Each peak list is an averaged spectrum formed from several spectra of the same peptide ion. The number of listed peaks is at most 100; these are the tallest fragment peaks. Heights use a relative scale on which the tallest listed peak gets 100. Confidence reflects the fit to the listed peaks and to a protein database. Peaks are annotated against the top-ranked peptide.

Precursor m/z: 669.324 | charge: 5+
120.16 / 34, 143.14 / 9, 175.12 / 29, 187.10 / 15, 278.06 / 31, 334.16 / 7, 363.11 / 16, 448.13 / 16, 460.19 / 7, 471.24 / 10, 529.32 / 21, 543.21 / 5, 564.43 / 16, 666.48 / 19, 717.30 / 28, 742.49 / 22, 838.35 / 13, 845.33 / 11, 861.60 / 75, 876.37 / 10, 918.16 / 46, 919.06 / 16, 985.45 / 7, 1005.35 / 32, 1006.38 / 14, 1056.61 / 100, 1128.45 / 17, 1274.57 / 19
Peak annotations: {"y1": 175.12, "y5": 717.30, "y6": 845.33, "y9²⁺": 564.43, "y10": 1274.57, "y14²⁺": 918.16, "y18³⁺": 742.49, "b9": 876.37, "b10": 1005.35, "a5": 460.19, "b5-NH3 or y7-H2O²⁺": 471.24, "y21³⁺ or y13²⁺": 861.60, "y17²⁺ or y8": 1056.61, "imm. F": 120.16, "b10 13C": 1006.38}
Peptide: MVLSGEGSDELLGGYLYFHFAPNKEEFHR, 99%
PTMs: none | Chemical formula: C153H220N38O45S | Backbone bonds with an ion: 9 of 28 | Order not fixed by the main ion series: M1-D9, L12-Y15, L16-H19, A21-N23, E25-H28

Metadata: Source organism: Zea mays. Peptide fragmentation: HCD. Fragments were measured at unit resolution, so match them within 0.5 m/z.